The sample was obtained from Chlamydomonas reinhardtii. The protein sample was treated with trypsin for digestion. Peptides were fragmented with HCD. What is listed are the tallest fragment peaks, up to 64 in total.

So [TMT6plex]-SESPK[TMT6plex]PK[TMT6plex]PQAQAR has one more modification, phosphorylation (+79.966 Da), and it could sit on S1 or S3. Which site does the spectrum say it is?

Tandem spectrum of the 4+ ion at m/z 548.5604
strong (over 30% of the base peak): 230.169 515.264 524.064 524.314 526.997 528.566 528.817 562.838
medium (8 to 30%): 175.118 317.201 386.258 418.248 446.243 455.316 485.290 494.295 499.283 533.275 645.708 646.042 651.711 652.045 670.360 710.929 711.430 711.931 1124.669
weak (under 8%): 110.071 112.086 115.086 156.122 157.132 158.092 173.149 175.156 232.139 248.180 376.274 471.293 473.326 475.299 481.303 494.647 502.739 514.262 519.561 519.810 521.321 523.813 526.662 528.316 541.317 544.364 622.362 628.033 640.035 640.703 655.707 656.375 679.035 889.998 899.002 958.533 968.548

The position is S3, as in [TMT6plex]-SES[Phospho]PK[TMT6plex]PK[TMT6plex]PQAQAR. Ion evidence (b1 at 317.201 and b2 at 446.243) fits S3, not S1.

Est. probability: 0.99
Peaks accounted for: 526.997 y10^3, 524.064 precursor-98^4, 515.264 b3-98, 524.314 precursor-98^4 isotope, 562.838 y8^2, 230.169 tag ion, 670.360 y6, 175.118 y1, 446.243 b2, 485.290 b5-98^2, 317.201 b1, 1124.669 y8, 418.248 a2, 158.092 y1-17, 112.086 imm(R-17), 494.647 y9^3